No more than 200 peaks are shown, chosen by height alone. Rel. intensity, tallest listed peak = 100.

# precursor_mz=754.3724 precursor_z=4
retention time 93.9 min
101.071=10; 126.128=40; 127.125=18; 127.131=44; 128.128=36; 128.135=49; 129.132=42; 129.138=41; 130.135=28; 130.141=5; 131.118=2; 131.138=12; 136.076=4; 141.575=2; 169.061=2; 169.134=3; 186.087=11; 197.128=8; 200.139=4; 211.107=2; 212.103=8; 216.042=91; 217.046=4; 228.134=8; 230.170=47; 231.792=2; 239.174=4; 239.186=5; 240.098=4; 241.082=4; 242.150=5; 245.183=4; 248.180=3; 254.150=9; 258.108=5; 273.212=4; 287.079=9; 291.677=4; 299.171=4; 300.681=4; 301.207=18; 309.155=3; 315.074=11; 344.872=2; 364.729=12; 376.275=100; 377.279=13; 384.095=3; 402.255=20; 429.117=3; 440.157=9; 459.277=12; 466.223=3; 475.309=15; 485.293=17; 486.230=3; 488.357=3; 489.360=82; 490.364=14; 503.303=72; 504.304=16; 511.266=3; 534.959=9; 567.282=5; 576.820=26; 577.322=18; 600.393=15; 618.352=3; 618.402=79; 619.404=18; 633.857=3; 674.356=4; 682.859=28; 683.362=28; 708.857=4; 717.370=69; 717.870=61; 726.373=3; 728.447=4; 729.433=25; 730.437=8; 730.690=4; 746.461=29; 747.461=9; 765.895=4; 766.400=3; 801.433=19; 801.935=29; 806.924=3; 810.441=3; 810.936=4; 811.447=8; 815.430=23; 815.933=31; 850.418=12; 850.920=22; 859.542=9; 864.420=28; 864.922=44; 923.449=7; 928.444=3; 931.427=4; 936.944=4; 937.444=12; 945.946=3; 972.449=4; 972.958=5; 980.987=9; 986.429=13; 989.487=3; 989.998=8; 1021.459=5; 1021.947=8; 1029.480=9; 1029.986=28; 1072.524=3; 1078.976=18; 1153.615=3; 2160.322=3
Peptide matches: {"[+229.1629]-ATTPPNQGRPDS[+79.9663]PVY[+79.9663]ANLQELK[+229.1629]": 0.99}
Molecular formula: C120[13C]8H208N32[15N]2O45P2; Precursor mass error: -3.7 ppm; Explained intensity: 84%; Bonds covered: 13 of 21; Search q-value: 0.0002; From protein: Rho GTPase-activating protein 12 (ARHGAP12, Q8IWW6); Location: 229-250
Fragment ions: 101.07 -> imm. Q | 126.13 -> reporter | 127.13 -> reporter | 127.13 -> reporter | 128.13 -> reporter | 128.14 -> reporter | 129.13 -> reporter | 129.14 -> reporter | 130.14 -> reporter | 130.14 -> reporter | 131.14 -> reporter | 136.08 -> imm. Y | 169.13 -> PV-CO internal | 186.09 -> QG internal | 197.13 -> PV internal | 200.14 -> NL-CO internal | 212.10 -> PN internal | 216.04 -> imm. Y(ph) | 217.05 -> imm. Y(ph) 13C | 228.13 -> NL internal | 230.17 -> cleaved tag | 240.10 -> QE-H2O internal | 242.15 -> LQ internal | 245.18 -> y2^2 | 258.11 -> QE internal | 273.21 -> a1 | 287.08 -> Y[+79.9663]A-CO internal | 299.17 -> ANL internal | 301.21 -> b1 | 309.16 -> PPN internal | 315.07 -> Y[+79.9663]A internal | 364.73 -> y4-H2O^2 | 376.28 -> y1 | 377.28 -> y1 13C | 402.26 -> b2 | 429.12 -> Y[+79.9663]AN internal | 440.16 -> PVY[+79.9663] internal | 475.31 -> a3 | 485.29 -> b3-H2O | 489.36 -> y2 | 490.36 -> y2 13C | 503.30 -> b3 | 504.30 -> b3 13C | 576.82 -> b9^2 | 577.32 -> b9^2 13C | 600.39 -> y3-H2O | 618.40 -> y3 | 619.40 -> y3 13C | 682.86 -> b11^2 | 683.36 -> b11^2 13C | 717.37 -> b12-H3PO4^2 | 717.87 -> b12-H3PO4^2 13C | 728.45 -> y4-H2O | 729.43 -> y4-NH3 | 730.44 -> y4-NH3 13C | 746.46 -> y4 | 747.46 -> y4 13C | 765.90 -> b13-H3PO4^2 | 766.40 -> b13-H3PO4^2 13C | 811.45 -> b6 | 815.43 -> b14-H3PO4^2 | 815.93 -> b14-H3PO4^2 13C | 859.54 -> y5 | 864.42 -> b14^2 | 864.92 -> b14^2 13C | 936.94 -> b15-H3PO4^2 | 1021.46 -> b16^2 | 1029.48 -> b17-H3PO4^2 | 1029.99 -> y15-NH3^2

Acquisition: The biological material was derived from Homo sapiens. Experimental condition: material: epithelial cells; health: HER2-positive breast cancer; extract: phosphotyrosine immunoprecipitation and IMAC phosphopeptide enrichment. Proteolysis was carried out with trypsin. Note that the data were acquired on Q Exactive with HCD fragmentation.